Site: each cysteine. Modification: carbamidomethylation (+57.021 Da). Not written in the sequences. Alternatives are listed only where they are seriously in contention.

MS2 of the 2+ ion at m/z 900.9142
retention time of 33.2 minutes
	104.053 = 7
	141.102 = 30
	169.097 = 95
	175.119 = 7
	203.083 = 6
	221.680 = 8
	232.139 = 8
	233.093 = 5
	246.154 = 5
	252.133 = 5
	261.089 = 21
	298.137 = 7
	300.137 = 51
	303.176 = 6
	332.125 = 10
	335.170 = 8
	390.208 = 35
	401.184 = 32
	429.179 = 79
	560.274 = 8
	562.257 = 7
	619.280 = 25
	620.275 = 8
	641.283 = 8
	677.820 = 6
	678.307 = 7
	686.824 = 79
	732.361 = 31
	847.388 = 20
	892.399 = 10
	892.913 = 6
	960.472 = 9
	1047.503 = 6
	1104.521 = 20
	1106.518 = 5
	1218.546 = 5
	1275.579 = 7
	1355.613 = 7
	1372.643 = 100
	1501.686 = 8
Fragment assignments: y15 1372.643, b2 169.097, b4 429.179, y15²⁺ 686.824, b3 300.137, y4 390.208, a4 401.184, y8 732.361, a2 141.102, y7 619.280, int ME 261.089, y12 1104.521, y9 847.388, parent-NH3²⁺ 892.399, int AME 332.125, y10 960.472, y2 232.139, y16 1501.686, y15-NH3 1355.613, y14 1275.579, imm. M 104.053, y1 175.119, y15-NH3²⁺ 678.307, y6 562.257, y15-H2O²⁺ 677.820, y11 1047.503, int AM 203.083, y3 303.176, int ME-CO 233.093
First choice: PAMEPGNGSLDLGGDSAGR
ID confidence: firm, 99%
Chemical formula: C72H117N23O29S
Precursor error: +1.7 ppm
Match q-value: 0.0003
From protein: Heterogeneous nuclear ribonucleoprotein U (HNRNPU, Q00839)
Residues: 51-69
Order taken from the database: P1-A2, G6-N7, G14-D15

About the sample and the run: Derived from Homo sapiens. Sample conditions: strain: SH-SY5Y; material: cells; genotype: TurboID-TDP43 C244A mutant; extract: streptavidin pull-down. The digest was prepared with trypsin. Peptides were fragmented with HCD and the spectra were recorded on Q Exactive.